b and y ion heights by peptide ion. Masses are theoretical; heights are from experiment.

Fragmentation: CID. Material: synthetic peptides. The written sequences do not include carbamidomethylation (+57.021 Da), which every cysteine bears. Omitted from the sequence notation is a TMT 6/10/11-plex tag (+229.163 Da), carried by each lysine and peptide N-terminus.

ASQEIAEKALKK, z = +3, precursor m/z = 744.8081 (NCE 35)
- 301.21 <25> = b1
- 376.28 <70> = y1
- 388.24 <10> = b2
- 423.81 <5> = y3²⁺
- 459.33 <10> = y4²⁺
- 516.30 <15> = b3
- 637.96 <100> = y5²⁺
- 645.34 <60> = b4
- 658.38 <65> = b8²⁺
- 693.90 <85> = b9²⁺
- 702.48 <40> = y6²⁺
- 733.53 <65> = y2
- 738.00 <15> = y7²⁺
- 750.45 <10> = b10²⁺
- 758.42 <20> = b5
- 794.54 <60> = y8²⁺
- 829.46 <25> = b6
- 846.62 <20> = y3
- 859.06 <20> = y9²⁺
- 917.65 <20> = y4
- 923.09 <20> = y10²⁺
- 929.07 <60> = b11²⁺
- 958.50 <40> = b7
- 966.61 <80> = y11²⁺
- 1315.76 <10> = b8
- 1499.88 <5> = b10

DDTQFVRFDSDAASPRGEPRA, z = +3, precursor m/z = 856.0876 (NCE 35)
- 343.21 <33> = y3
- 345.20 <4> = b1
- 391.72 <1> = y7²⁺
- 460.22 <10> = b2
- 470.75 <3> = y9²⁺
- 506.27 <22> = y10²⁺
- 529.27 <3> = y5
- 546.29 <1> = b7²⁺
- 607.30 <16> = y12²⁺
- 677.34 <19> = b9²⁺
- 689.33 <1> = b4
- 720.85 <2> = b10²⁺
- 738.35 <2> = y14²⁺
- 778.36 <23> = b11²⁺
- 782.43 <1> = y7
- 813.88 <4> = b12²⁺
- 816.40 <2> = y15²⁺
- 836.40 <13> = b5
- 869.46 <1> = y8
- 935.47 <2> = b6
- 939.47 <1> = y17²⁺
- 940.50 <10> = y9
- 941.44 <3> = b15²⁺
- 1011.53 <7> = y10
- 1019.49 <3> = b16²⁺
- 1048.01 <3> = b17²⁺
- 1054.02 <9> = y19²⁺
- 1091.57 <2> = b7
- 1111.53 <5> = y20²⁺
- 1112.53 <100> = b18²⁺
- 1161.05 <2> = b19²⁺
- 1213.59 <3> = y12
- 1353.66 <9> = b9
- 1555.72 <10> = b11

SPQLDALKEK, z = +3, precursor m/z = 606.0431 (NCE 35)
- 317.20 <10> = b1
- 376.28 <8> = y1
- 431.79 <5> = y3²⁺
- 488.33 <4> = y4²⁺
- 505.32 <5> = y2
- 523.85 <100> = y5²⁺
- 542.31 <3> = b3
- 581.37 <4> = y6²⁺
- 637.91 <4> = y7²⁺
- 655.40 <1> = b4
- 656.41 <9> = b8²⁺
- 701.94 <2> = y8²⁺
- 720.93 <10> = b9²⁺
- 750.46 <45> = y9²⁺
- 770.42 <32> = b5
- 841.46 <1> = b6
- 862.58 <3> = y3
- 954.55 <1> = b7

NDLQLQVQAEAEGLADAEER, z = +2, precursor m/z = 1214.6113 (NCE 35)
- 344.21 <2> = b1
- 433.20 <3> = y3
- 459.24 <60> = b2
- 504.24 <67> = y4
- 572.32 <23> = b3
- 619.27 <11> = y5
- 690.31 <12> = y6
- 700.38 <72> = b4
- 803.39 <8> = y7
- 808.38 <1> = y15²⁺
- 813.47 <48> = b5
- 860.41 <82> = y8
- 864.92 <1> = y16²⁺
- 928.95 <2> = y17²⁺
- 941.53 <100> = b6
- 985.49 <2> = y18²⁺
- 989.45 <21> = y9
- 1040.59 <67> = b7
- 1043.01 <3> = y19²⁺
- 1060.49 <72> = y10
- 1168.65 <56> = b8
- 1189.53 <27> = y11
- 1239.69 <23> = b9
- 1260.57 <47> = y12
- 1368.73 <47> = b10
- 1388.63 <36> = y13
- 1439.77 <20> = b11
- 1487.70 <52> = y14
- 1568.81 <41> = b12
- 1615.76 <28> = y15
- 1625.83 <9> = b13
- 1728.84 <37> = y16
- 1738.92 <15> = b14
- 1809.95 <9> = b15
- 1856.90 <10> = y17
- 1924.98 <42> = b16
- 1969.98 <40> = y18
- 1996.02 <3> = b17

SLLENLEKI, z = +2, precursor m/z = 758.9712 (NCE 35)
- 317.20 <16> = b1
- 430.29 <25> = b2
- 487.79 <2> = y6²⁺
- 489.36 <36> = y2
- 543.37 <26> = b3
- 544.33 <8> = y7²⁺
- 600.87 <4> = y8²⁺
- 618.40 <20> = y3
- 672.41 <36> = b4
- 693.42 <100> = b8²⁺
- 731.49 <14> = y4
- 786.46 <19> = b5
- 845.53 <35> = y5
- 899.54 <16> = b6
- 974.57 <30> = y6
- 1028.58 <30> = b7
- 1087.66 <22> = y7
- 1200.74 <11> = y8

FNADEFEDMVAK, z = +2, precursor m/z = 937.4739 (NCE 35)
- 376.28 <15> = y1
- 377.24 <9> = b1
- 447.31 <27> = y2
- 491.28 <10> = b2
- 534.78 <4> = y7²⁺
- 546.38 <6> = y3
- 562.32 <6> = b3
- 677.42 <100> = y4
- 792.45 <14> = y5
- 806.39 <16> = b5
- 921.49 <6> = y6
- 953.46 <5> = b6
- 1068.56 <14> = y7
- 1082.50 <11> = b7
- 1197.60 <83> = y8
- 1312.63 <9> = y9
- 1328.57 <10> = b9
- 1383.67 <6> = y10
- 1427.64 <15> = b10
- 1497.71 <11> = y11
- 1498.67 <15> = b11